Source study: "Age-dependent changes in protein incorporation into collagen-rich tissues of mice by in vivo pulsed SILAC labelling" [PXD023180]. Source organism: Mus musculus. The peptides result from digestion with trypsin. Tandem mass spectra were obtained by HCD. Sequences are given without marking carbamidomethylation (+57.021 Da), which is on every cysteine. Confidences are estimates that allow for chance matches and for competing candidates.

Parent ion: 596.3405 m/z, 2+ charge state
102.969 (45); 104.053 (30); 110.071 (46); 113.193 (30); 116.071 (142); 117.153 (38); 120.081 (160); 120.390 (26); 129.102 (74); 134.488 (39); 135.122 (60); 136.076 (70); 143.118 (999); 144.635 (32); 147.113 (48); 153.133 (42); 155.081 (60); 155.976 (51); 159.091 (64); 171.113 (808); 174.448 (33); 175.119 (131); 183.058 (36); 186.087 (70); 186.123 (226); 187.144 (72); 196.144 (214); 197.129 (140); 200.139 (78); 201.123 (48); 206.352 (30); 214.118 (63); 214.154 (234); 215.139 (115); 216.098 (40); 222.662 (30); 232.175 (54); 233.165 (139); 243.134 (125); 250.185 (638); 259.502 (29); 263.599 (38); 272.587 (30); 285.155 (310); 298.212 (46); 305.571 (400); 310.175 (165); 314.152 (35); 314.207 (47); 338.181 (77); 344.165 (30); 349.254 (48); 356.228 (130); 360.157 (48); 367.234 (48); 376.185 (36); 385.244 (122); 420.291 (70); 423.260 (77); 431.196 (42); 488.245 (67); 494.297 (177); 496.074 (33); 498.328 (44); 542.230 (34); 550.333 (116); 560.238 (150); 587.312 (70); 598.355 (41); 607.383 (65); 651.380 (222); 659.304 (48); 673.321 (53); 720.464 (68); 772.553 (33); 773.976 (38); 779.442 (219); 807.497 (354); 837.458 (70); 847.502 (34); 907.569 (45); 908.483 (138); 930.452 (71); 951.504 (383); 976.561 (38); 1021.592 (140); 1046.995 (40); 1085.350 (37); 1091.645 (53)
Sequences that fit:
- AVIEDMLAVPK(+6), almost certain, 99%
Modifications: a heavy SILAC label on K11
Formula: C47[13C]6H92N12O16S
Theoretical neutral mass: 1190.6676 Da
Precursor mass error: -1.0 ppm
Bonds covered: 8 of 10
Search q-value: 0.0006
Stretches of unproven order: A1-V2, D5-M6
Ion assignments:
| m/z | ion |
|---|---|
| 143.118 | a2 |
| 171.113 | b2 |
| 250.185 | y2 |
| 779.442 | y7 |
| 908.483 | y8 |
| 420.291 | y4 |
| 135.122 | y1-H2O |
| 232.175 | y2-H2O |
| 659.304 | b6 |
| 360.157 | int. DML |
| 349.254 | y3 |
| 431.196 | int. DMLA |
| 153.133 | y1 |
| 104.053 | imm M |